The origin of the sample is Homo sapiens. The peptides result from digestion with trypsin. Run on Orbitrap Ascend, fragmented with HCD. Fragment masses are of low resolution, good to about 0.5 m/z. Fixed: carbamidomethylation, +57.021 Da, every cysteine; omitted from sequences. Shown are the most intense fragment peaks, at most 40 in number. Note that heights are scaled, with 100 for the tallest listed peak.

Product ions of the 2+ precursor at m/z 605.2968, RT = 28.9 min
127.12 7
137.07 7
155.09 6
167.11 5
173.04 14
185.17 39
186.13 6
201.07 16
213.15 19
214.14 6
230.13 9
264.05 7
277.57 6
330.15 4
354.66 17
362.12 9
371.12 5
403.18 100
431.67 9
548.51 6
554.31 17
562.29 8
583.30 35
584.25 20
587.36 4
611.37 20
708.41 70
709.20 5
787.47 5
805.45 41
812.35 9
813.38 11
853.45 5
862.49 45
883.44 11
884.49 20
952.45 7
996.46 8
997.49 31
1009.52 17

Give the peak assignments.
* 403.18 = y9++
* 708.41 = y8
* 862.49 = y10
* 805.45 = y9
* 185.17 = y1
* 997.49 = a12
* 611.37 = y7
* 554.31 = y6
* 354.66 = y8++
* 1009.52 = y11
* 201.07 = b2
* 173.04 = a2
* 431.67 = y10++
* 277.57 = y6++
* 787.47 = y9-H2O
* 853.45 = a10
* 167.11 = y1-H2O
* 330.15 = b3-H2O

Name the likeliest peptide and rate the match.
AEFGPPGPGAGSR(+10.01)
Confidence in the match: secure, 99%